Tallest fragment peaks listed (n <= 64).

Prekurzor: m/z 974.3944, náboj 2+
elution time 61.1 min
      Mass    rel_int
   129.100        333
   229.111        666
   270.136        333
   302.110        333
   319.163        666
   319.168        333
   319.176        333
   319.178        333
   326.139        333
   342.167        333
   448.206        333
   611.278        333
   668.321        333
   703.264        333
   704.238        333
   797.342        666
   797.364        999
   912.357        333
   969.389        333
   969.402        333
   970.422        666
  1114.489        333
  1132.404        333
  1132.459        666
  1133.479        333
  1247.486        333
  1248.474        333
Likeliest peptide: (ac)-ADLDDEDYGDEGYEGSR
Certainty: almost certain
PTMs: acetylation on the N-terminus
Formula: C79H110N20O38
Calculated monoisotopic mass: 1946.7290 Da
Share of listed intensity explained: 32%
Bond coverage: 9 of 16
Protein: CCDC113/CCDC96 coiled-coil domain-containing protein (CHLRE_03g160050v5, A0A2K3DWC0)
Location: 2-18
Organism: Chlamydomonas reinhardtii
Neutral mass: 1946.774 Da
Order not fixed by the main ion series: A1-L3, D4-E6, E11-G12, G15-R17
Peak identities:
797.342 → y7
1132.459 → y10
319.176 → y3
342.167 → b3
448.206 → y4
611.278 → y5
912.357 → y8
969.389 → y9
1247.486 → y11

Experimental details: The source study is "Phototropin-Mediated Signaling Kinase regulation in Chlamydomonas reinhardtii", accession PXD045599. Sample species: Chlamydomonas reinhardtii. Cleavage enzyme: trypsin. Spectra from TripleTOF 5600.